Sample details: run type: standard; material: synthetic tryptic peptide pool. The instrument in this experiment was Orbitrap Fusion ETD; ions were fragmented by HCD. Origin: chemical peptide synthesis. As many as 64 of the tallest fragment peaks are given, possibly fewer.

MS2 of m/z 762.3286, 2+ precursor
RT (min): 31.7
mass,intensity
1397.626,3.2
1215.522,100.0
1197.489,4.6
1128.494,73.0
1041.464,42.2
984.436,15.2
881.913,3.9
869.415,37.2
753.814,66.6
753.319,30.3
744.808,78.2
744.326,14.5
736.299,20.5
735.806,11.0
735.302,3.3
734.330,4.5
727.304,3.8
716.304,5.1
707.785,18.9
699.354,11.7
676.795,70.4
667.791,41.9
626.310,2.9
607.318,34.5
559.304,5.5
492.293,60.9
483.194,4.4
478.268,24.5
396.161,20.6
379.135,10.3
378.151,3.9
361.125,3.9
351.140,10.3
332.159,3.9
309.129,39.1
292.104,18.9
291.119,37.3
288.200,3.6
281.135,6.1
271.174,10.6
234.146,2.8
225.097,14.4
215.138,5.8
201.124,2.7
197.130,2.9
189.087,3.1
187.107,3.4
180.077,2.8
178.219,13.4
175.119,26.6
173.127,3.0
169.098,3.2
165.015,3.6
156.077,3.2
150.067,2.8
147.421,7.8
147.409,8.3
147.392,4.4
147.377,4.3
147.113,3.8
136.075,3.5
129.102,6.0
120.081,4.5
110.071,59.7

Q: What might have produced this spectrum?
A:
1. GNHSSGDFDDGFLR (prob. 99%)

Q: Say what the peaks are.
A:
m/z 110.071: imm(H)
m/z 120.081: imm(F)
m/z 175.119: y1
m/z 225.097: internal HS
m/z 271.174: y2-NH3
m/z 281.135: a3
m/z 288.200: y2
m/z 291.119: b3-H2O
m/z 292.104: b3-NH3
m/z 309.129: b3
m/z 378.151: b4-H2O
m/z 379.135: b4-NH3
m/z 396.161: b4
m/z 483.194: b5
m/z 492.293: y4
m/z 607.318: y5
m/z 667.791: y12-H2O++
m/z 676.795: y12++
m/z 753.319: p-H2O++
m/z 753.814: p-NH3++
m/z 869.415: y7
m/z 984.436: y8
m/z 1041.464: y9
m/z 1128.494: y10
m/z 1215.522: y11